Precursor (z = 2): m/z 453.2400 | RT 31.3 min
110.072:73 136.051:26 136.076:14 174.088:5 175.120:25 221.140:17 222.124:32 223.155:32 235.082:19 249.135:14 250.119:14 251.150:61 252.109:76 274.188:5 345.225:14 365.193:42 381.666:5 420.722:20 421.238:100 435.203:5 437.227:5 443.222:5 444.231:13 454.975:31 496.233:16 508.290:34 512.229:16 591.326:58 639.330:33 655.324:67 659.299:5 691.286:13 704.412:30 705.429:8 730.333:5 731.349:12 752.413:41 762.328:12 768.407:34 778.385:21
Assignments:
mz,ion
175.120,y1 +R
274.188,y2 +V
345.225,y3 +A
508.290,y4 +Y
655.324,y5 +M[+15.9949]
768.407,y6 +L
251.150,b2 +HL
731.349,b6
591.326,y5-CH4SO
704.412,y6-CH4SO
223.155,a2
421.238,parent-CH4SO++
444.231,parent-H2O++
110.072,immonium H
136.076,immonium Y
Best match: HLM[+15.9949]YAVR
Conf.: probable, 90%
Mods: oxidation on M3
Elemental formula: C40H64N12O10S
Monoisotopic mass: 904.4589 Da
Mass error: +7.2 ppm
Explained intensity: 54%
Bonds covered: 6 of 6
Precursor neutral mass: 904.465 Da

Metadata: Species: Homo sapiens. Method used for fragmentation: HCD.